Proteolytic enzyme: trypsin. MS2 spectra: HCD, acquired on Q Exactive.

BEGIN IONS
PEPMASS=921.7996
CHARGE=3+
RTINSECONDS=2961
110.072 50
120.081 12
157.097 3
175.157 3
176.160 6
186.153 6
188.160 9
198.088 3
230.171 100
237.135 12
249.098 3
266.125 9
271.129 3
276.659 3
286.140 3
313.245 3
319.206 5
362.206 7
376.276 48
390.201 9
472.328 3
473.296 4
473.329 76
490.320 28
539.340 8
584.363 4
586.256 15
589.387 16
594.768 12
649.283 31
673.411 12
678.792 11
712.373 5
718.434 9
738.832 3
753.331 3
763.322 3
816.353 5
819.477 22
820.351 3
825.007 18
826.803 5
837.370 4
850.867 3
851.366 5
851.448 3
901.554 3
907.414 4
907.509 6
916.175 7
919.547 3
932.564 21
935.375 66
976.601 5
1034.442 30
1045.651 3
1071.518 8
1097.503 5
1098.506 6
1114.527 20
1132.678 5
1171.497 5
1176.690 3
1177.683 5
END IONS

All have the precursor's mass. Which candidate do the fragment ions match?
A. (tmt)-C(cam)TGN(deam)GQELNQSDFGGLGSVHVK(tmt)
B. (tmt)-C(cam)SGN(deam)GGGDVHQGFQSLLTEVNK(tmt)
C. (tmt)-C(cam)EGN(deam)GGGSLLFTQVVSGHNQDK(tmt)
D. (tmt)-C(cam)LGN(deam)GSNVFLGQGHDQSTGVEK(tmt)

B.

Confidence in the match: probable
Peaks accounted for: 376.276 y1, 490.320 y2, 589.387 y3, 718.434 y4, 819.477 y5, 932.564 y6, 1045.651 y7, 1132.678 y8, 390.201 b1, 649.283 b4, 763.322 b6, 820.351 b7, 935.375 b8, 1034.442 b9, 1171.497 b10, 586.256 b10(2+), 678.792 b12(2+), 816.353 b14(2+), 473.296 y2-17, 850.867 b15-18(2+), 851.366 b15-17(2+), 907.414 b16-18(2+), 362.206 a1, 237.135 int VH, 266.125 int HQ, 110.072 Imm-H, 120.081 Imm-F, 230.171 tag ion